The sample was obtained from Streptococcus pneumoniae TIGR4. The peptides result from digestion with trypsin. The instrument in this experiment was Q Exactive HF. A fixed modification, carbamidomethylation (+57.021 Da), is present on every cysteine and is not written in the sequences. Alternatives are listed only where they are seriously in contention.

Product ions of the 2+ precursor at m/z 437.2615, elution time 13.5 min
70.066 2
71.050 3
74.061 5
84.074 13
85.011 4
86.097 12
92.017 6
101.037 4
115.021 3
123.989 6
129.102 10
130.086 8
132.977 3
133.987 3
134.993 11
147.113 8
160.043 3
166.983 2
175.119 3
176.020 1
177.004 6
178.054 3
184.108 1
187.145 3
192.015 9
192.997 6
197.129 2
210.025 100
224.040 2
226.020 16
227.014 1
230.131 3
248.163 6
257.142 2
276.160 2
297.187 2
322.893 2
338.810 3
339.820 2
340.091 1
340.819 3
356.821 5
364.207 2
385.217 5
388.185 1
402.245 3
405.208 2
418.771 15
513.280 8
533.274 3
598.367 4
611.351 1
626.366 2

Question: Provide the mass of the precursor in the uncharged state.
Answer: The expression (m/z − 1.00728) × 2 evaluates to 872.508 Da.

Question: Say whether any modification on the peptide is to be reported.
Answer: No, none to report.

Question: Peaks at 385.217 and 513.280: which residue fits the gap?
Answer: The spacing of 128.063 matches glutamine (Q), whose residue mass is 128.059.

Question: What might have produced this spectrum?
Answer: RVEQITK
Certainty: fairly high, 85%
Close rivals: something else [very low, 15%]

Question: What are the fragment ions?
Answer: 74.06 T immonium, 86.10 L/I immonium, 129.10 y1-H2O, 130.09 y1-NH3, 147.11 y1, 248.16 y2, 257.14 b4 2+, 364.21 b6 2+, 385.22 b3, 513.28 b4, 598.37 a5, 626.37 b5

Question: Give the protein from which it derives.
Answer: DNA-directed RNA polymerase subunit beta' (rpoC, Q97NQ8), residues 679 to 685.

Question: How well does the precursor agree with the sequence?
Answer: The theoretical value, m/z 437.2613, yields a relative error of +0.6 ppm.

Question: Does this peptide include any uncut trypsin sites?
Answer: 1 (after R1).

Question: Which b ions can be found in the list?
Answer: b3, b4, b5 and b6.